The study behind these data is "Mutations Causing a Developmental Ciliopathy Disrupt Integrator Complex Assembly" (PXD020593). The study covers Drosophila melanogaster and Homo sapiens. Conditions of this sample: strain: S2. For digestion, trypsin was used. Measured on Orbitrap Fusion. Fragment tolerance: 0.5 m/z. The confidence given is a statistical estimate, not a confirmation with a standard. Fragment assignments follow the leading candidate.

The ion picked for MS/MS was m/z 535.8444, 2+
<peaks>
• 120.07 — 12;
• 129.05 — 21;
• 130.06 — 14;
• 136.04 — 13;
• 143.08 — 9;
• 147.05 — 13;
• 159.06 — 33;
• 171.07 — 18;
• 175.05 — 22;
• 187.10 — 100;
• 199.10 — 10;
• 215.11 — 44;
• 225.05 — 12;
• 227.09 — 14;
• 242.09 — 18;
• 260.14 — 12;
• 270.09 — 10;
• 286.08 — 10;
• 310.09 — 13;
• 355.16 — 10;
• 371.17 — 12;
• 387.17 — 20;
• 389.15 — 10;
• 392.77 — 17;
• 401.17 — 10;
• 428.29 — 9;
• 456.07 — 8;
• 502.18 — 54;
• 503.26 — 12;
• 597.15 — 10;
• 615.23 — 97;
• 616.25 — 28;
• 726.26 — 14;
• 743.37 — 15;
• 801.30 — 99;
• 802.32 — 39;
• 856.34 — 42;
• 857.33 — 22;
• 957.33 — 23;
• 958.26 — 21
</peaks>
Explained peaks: 147.05 is y1+ +K, 260.14 is y2+ +L, 389.15 is y3+ +E, 502.18 is y4+ +I, 615.23 is y5+ +L, 743.37 is y6+ +Q, 856.34 is y7+ +L, 215.11 is b2+ +TL, 456.07 is b4+ +LQ, 129.05 is y1-H2O+, 242.09 is y2-H2O+, 371.17 is y3-H2O+, 726.26 is y6-NH3+, 310.09 is b3-H2O+, 187.10 is a2+, 503.26 is y4+ M+1, 616.25 is y5+ M+1, 857.33 is y7+ M+1
Putative peptide: TLLQLIELK (confidence 99%)
Molecular formula: C50H91N11O14 | Bond coverage: 7 of 8 | Organism: Drosophila melanogaster | Measured neutral mass: 1069.674 Da | Order taken from the database: T1-L2